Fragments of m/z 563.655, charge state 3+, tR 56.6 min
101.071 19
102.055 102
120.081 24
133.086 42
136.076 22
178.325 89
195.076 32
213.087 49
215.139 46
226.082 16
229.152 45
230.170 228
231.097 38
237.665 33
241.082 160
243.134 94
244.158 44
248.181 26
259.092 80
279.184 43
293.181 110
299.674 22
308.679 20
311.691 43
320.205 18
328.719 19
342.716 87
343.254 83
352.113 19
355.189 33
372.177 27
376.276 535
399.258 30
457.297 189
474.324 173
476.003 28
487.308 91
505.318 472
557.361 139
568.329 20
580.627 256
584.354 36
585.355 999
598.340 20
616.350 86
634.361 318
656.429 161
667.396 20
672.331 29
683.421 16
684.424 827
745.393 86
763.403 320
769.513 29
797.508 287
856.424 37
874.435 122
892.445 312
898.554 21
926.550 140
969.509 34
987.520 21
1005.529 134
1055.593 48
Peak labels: 376.276 y1, 505.318 y2, 634.361 y3, 763.403 y4, 892.445 y5, 1005.529 y6, 343.254 b1, 457.297 b2, 585.355 b3, 684.424 b4, 797.508 b5, 926.550 b6, 1055.593 b7, 487.308 y2-H2O, 616.350 y3-H2O, 308.679 y3-H2O^2, 745.393 y4-H2O, 874.435 y5-H2O, 987.520 y6-H2O, 568.329 b3-NH3, 667.396 b4-NH3, 557.361 a3, 656.429 a4, 769.513 a5, 898.554 a6, 215.139 LE-CO internal, 231.097 EE-CO internal, 241.082 EE-H2O internal, 243.134 LE internal, 259.092 EE internal, 372.177 LEE internal, 101.071 Imm-Q, 102.055 Imm-E, 230.170 intact tag
Candidates, best first: {"[TMT6plex]-LNQVLEEEQ[Deamidated]K[TMT6plex]": 0.99}
Modifications: a TMT 6/10/11-plex tag on the N-terminus, deamidation on Q9 and a TMT 6/10/11-plex tag on K10; Elemental formula: C68[13C]8H127N15[15N]2O25; Calculated monoisotopic mass: 1687.9398 Da; From protein: Ubiquinone biosynthesis protein COQ9, mitochondrial (Coq9, Q8K1Z0); Location: 152-161; Species: Mus musculus

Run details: In terms of species, the sample is from Mus musculus. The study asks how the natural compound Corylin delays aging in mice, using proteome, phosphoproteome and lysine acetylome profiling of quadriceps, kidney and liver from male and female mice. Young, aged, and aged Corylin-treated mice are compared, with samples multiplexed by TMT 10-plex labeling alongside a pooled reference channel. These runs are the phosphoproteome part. Sample conditions: strain: C57BL/6J; material: quadriceps muscle; extract: TiO2 phosphopeptide enrichment (acetyl-lysine flow-through); sex: male; mixed groups: young, aged, aged + Corylin, pooled reference. The digest was prepared with trypsin. Instrument for these spectra: Orbitrap Fusion Lumos.